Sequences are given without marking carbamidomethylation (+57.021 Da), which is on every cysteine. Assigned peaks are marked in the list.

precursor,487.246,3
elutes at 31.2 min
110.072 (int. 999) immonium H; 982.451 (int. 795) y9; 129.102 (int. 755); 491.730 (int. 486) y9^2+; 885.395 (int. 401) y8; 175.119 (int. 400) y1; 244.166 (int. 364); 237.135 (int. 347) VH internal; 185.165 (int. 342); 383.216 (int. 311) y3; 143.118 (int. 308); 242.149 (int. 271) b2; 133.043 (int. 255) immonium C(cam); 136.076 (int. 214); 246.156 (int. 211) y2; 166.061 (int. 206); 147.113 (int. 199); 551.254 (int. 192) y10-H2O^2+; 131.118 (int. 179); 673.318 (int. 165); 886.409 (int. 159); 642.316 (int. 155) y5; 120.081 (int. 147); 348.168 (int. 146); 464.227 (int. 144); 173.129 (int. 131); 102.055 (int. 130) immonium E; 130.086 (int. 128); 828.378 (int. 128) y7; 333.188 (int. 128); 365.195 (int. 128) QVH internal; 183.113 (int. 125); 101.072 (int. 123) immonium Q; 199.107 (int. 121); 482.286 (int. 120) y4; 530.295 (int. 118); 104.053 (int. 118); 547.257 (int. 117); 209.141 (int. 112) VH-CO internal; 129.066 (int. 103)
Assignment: IQVHPGGECVHAR
Assignment confidence: almost certain
Next best: none in contention
Elemental formula: C61H98N22O18S | Calculated monoisotopic mass: 1458.7150 Da | Bond coverage: 9 of 12 | Neutral mass: 1458.716 Da | Order taken from the database: I1-Q2, V3-H4, G7-E8

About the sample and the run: The sample analysed here came from Dreissena rostriformis bugensis. Conditions of this sample: material: digestive gland. Protein digestion was performed with trypsin. Spectra were acquired on Q Exactive HF-X.